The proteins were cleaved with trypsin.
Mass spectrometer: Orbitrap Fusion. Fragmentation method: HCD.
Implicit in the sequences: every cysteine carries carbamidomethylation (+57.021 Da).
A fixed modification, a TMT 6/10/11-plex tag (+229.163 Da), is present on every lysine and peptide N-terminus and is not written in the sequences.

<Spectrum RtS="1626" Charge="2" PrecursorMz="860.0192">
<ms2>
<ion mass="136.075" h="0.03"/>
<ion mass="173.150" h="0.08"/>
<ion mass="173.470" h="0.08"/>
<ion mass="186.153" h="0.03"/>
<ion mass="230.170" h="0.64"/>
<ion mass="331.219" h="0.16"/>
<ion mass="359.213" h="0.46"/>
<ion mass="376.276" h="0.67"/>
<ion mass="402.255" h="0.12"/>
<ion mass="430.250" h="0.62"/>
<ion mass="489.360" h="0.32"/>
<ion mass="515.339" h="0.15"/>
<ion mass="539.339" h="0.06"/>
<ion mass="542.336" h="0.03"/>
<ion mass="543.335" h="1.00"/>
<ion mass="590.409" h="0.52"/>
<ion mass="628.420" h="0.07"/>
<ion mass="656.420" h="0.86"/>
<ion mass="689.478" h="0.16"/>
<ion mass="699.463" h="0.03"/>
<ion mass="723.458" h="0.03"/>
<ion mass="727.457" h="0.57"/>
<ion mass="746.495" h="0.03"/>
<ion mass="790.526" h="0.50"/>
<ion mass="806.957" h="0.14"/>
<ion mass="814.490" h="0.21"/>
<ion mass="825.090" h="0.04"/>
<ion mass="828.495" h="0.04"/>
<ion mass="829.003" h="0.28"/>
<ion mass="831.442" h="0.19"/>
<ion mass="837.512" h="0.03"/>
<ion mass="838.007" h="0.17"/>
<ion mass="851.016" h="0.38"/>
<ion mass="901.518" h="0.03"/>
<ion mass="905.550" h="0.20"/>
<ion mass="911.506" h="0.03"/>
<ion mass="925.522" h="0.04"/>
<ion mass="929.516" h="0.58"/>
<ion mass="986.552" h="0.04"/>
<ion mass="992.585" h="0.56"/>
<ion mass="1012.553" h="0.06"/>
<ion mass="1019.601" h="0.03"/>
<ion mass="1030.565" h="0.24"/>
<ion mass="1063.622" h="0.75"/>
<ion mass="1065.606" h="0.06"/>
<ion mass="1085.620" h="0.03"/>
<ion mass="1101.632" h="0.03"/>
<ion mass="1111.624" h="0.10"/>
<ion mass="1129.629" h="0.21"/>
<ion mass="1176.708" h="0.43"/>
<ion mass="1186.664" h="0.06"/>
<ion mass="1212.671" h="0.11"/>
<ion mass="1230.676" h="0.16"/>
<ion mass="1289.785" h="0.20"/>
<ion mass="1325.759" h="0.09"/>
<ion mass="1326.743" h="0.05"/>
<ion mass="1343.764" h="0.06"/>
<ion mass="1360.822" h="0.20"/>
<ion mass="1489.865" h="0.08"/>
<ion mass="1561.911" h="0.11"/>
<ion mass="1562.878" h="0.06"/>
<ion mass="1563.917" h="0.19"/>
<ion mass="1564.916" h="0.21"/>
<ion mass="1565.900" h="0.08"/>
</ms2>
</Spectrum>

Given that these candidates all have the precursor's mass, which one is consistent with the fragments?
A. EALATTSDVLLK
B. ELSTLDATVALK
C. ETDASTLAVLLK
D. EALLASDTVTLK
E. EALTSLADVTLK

D.

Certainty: very high
Fragment matches: {"543.335": "b(3)", "656.420": "b(4)", "1063.622": "y(8)", "376.276": "y(1)", "230.170": "cleaved tag", "430.250": "b(2)", "929.516": "b(7)", "727.457": "b(5)", "992.585": "y(7)", "590.409": "y(3)", "790.526": "y(5)", "359.213": "b(1)", "1176.708": "y(9)", "851.016": "parent-H2O++", "489.360": "y(2)", "1030.565": "b(8)", "1129.629": "b(9)", "814.490": "b(6)", "1360.822": "y(11)", "905.550": "y(6)", "1289.785": "y(10)", "331.219": "a(1)", "689.478": "y(4)", "1230.676": "b(10)", "515.339": "a(3)", "402.255": "a(2)", "1212.671": "b(10)-H2O", "1111.624": "b(9)-H2O", "1325.759": "b(11)-H2O", "628.420": "a(4)", "1343.764": "b(11)", "1012.553": "b(8)-H2O", "699.463": "a(5)", "911.506": "b(7)-H2O", "1101.632": "a(9)", "901.518": "a(7)"}